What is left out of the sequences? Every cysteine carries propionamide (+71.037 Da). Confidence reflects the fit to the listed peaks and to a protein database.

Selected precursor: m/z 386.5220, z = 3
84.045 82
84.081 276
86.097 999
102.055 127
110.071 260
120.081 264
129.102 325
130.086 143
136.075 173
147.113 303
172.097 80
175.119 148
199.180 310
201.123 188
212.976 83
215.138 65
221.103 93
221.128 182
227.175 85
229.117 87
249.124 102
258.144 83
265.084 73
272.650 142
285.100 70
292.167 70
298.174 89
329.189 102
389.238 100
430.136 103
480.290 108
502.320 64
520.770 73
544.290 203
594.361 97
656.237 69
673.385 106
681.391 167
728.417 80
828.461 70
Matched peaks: 147.113 (y1) | 389.238 (y3) | 502.320 (y4) | 728.417 (y6) | 430.136 (b3) | 656.237 (b5) | 129.102 (y1-H2O) | 130.086 (y1-NH3) | 258.144 (y2-H2O) | 265.084 (a2) | 84.045 (E-H2O immonium) | 84.081 (K-NH3 immonium) | 86.097 (L/I immonium) | 102.055 (E immonium) | 110.071 (H immonium)
Potential peptides:
#1 M[+31.9898]EHPELLEK	strong
Calculated mass: 1156.5434 Da
Explained intensity: 49%
Bonds covered: 4 of 8
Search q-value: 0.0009
Source protein: Glutathione S-transferase kappa (GSTK1, A0AAA9TW47)
Location: 108-116
Organism: Bos taurus
Neutral mass: 1156.544 Da

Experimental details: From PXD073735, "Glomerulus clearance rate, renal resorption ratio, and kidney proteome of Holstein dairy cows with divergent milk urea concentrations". The material is from Bos taurus. Sample details: strain: German Holstein; material: kidney cortex and medulla; medium: total mixed ration, 15% crude protein. Digestion protease: trypsin. Acquisition instrument: Q Exactive HF.